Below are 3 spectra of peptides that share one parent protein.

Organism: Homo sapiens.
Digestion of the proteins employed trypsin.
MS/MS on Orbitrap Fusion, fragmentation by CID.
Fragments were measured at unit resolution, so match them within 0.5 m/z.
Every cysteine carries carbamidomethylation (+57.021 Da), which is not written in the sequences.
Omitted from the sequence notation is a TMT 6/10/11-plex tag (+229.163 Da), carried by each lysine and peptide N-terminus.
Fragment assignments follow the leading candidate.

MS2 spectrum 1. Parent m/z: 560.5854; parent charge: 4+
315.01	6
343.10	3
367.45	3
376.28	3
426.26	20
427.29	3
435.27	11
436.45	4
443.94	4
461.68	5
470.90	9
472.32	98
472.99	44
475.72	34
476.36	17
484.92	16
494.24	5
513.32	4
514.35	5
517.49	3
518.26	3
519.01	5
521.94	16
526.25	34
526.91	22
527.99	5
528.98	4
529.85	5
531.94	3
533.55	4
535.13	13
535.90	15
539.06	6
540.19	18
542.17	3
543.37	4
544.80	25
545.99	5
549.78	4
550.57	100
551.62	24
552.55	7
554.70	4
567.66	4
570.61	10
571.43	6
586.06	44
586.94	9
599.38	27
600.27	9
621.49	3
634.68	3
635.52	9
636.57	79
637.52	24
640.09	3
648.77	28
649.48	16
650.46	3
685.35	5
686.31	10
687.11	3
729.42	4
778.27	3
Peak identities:
550.57	y6++
472.32	y4++
636.57	y8++
586.06	y7++
526.25	b9-H2O++
475.72	b8-H2O++
648.77	b12++
599.38	b11++
521.94	y5++
484.92	b8++
535.13	b9++
435.27	b7++
686.31	y9++
685.35	b5
514.35	b2
376.28	y1
Rank 1: M(+15.99)HGGGPSVTAGVPLKK
Assignment confidence: 99%

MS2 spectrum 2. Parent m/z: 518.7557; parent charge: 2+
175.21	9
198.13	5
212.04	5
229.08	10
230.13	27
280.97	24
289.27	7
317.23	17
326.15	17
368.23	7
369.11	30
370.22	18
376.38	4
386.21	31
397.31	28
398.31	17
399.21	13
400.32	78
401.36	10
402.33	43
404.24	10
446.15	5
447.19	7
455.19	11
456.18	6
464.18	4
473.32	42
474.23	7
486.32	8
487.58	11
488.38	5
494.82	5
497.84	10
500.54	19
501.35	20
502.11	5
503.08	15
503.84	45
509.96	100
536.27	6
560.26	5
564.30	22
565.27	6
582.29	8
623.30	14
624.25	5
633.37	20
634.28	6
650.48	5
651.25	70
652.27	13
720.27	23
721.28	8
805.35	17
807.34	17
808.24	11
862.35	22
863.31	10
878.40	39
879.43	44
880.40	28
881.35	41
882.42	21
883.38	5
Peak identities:
509.96	parent-H2O++
651.25	b4
473.32	y5
386.21	y4
720.27	y7
862.35	b7
564.30	b3
633.37	y6 or b4-H2O
805.35	b6
317.23	b1
623.30	a4
652.27	b4 isotope
455.19	y5-H2O
404.24	b2
863.31	b7 isotope
175.21	y1
721.28	y7 isotope
474.23	y5 isotope
368.23	y4-H2O
565.27	b3 isotope
536.27	a3
Rank 1: SSCSPGGR
Assignment confidence: 99%

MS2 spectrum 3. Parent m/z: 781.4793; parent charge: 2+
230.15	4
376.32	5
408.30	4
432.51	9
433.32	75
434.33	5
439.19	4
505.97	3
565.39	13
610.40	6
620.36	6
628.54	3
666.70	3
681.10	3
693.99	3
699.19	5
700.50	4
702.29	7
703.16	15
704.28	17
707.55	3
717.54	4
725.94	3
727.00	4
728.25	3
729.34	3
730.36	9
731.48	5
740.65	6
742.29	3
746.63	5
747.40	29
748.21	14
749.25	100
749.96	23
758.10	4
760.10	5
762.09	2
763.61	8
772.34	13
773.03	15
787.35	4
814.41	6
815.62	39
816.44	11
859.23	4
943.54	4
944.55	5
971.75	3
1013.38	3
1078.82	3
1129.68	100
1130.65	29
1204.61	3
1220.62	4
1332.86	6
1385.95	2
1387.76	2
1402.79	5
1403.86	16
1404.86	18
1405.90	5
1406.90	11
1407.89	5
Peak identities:
1129.68	b6
433.32	y2
815.62	b3
747.40	y5
1130.65	b6 isotope
748.21	y5 isotope
772.34	parent-H2O++
565.39	b6++
816.44	b3 isotope
730.36	y5-NH3
610.40	y7++
434.33	y2 isotope
731.48	y5-NH3 isotope
376.32	y1
700.50	b2
943.54	b4
Rank 1: LKDQADGK
Assignment confidence: 98%

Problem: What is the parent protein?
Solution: Monofunctional C1-tetrahydrofolate synthase, mitochondrial (MTHFD1L, Q6UB35).

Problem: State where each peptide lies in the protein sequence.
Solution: SSCSPGGR (59-66), LKDQADGK (406-413), MHGGGPSVTAGVPLKK (749-764).

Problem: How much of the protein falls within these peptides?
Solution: They cover 32 of 978 residues (3%).